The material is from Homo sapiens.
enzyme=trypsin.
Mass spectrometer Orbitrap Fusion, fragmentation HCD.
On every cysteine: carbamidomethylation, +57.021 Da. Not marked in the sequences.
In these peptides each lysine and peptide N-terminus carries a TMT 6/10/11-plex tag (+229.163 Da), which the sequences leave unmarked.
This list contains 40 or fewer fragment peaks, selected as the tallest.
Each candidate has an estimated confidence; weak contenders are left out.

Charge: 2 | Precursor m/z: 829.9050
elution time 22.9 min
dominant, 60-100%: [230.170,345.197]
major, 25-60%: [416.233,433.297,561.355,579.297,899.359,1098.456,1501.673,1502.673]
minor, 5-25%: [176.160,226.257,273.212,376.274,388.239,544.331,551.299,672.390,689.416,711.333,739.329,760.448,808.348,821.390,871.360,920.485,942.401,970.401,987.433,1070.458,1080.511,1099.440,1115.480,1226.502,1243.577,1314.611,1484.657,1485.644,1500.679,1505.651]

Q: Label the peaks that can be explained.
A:
  230.170 tag ion
  345.197 b1
  433.297 y2
  416.233 b2
  561.355 y3
  579.297 b3
  1098.456 b7
  899.359 b5
  388.239 a2
  1080.511 y7
  871.360 a5
  760.448 y5
  970.401 b6
  376.274 y1
  739.329 b4
  689.416 y4
  551.299 a3
  1314.611 y9
  1226.502 b8
  711.333 a4
  920.485 y6
  821.390 prec-NH3++
  942.401 a6
  1243.577 y8
  544.331 y3-NH3
  672.390 y4-NH3
  1070.458 a7

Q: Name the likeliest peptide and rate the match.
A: DAYCCAQQGK
Chance of being right: 99%
Also possible: none in contention

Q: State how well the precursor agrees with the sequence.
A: Using the theoretical m/z of 829.9052, one obtains an error of -0.2 ppm.

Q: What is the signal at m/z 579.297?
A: m/z 579.297 is due to b3, that is, the first 3 residues (DAY), charge 1+.

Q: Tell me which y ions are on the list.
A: y1, y2, y3, y4, y5, y6, y7, y8 and y9.

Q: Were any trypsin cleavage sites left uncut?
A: None present.